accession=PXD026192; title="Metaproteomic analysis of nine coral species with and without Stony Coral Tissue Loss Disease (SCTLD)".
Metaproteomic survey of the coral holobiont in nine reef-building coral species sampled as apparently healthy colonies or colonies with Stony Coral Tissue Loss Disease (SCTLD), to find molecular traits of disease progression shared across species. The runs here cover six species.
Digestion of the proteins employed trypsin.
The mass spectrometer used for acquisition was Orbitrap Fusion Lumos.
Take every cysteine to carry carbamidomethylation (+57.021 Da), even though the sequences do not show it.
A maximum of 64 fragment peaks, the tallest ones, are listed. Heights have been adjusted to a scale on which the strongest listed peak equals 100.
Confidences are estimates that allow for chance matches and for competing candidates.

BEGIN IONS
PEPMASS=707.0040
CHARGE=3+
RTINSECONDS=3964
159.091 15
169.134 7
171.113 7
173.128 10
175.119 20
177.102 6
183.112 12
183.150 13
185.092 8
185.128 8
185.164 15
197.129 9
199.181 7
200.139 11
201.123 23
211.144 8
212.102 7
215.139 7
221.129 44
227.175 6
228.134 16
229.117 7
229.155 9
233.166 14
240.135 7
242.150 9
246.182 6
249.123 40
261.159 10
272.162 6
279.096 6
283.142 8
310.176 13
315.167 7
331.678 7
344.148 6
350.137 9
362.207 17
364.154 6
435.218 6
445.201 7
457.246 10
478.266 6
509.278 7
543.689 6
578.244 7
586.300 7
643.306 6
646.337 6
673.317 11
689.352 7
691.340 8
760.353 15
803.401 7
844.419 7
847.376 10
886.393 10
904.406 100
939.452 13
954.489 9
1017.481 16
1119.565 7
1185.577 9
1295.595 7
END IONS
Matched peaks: y8 at 904.406; a2 at 221.129; b2 at 249.123; int. DI-28 at 201.123; b3 at 362.207; y9 at 1017.481; y6 at 760.353; int. FI-28 at 233.166; y2 at 310.176; b8 at 939.452; y5 at 673.317; y8-18 at 886.393; y7 at 847.376; y3 at 457.246; int. FI at 261.159; int. FSD at 350.137; y11 at 1295.595; int. DI at 229.117; int. IG at 171.113; b4 at 509.278; int. DY at 279.096; int. DID at 344.148; int. SEF at 364.154
Candidate: TFIFSDIDYIGSSSEFYK (prob. 0.99)
Modified residues: none; Theoretical neutral mass: 2117.9834 Da; Precursor mass error: +3.2 ppm; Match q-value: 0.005; Precursor neutral mass: 2117.990 Da; Order taken from the database: T1-F2, S5-I7, S14-E15, Y17-K18